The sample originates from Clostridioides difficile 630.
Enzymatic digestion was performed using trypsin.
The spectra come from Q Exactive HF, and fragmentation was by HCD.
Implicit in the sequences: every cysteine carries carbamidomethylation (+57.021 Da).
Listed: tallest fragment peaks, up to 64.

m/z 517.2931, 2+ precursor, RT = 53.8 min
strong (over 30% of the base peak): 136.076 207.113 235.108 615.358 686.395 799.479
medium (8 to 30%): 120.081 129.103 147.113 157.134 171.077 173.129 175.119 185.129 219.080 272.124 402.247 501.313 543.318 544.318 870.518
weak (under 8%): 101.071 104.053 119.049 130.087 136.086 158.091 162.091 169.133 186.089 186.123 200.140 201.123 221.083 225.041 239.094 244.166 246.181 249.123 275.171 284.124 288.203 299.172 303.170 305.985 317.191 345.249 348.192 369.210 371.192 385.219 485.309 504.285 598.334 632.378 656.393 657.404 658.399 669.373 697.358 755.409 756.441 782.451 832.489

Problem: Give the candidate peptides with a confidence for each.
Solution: YALANVNLR, almost certain

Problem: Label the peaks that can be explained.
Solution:
ion	m/z
imm. Y	136.08
int. AL-CO	157.13
y1-NH3	158.09
y1	175.12
int. AL	185.13
int. AN	186.09
a2	207.11
b2	235.11
y2	288.20
int. LAN	299.17
b3	348.19
y3-NH3	385.22
y3	402.25
y4	501.31
y5-NH3	598.33
y5	615.36
y6-NH3	669.37
y6	686.40
y7-NH3	782.45
y7	799.48
y8	870.52

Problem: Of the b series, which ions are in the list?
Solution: b2 and b3.

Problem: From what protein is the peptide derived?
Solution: SH3 type 3 domain-containing protein (CD630_30070, Q184J8), residues 18 to 26.

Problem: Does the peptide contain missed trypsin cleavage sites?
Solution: No missed cleavages.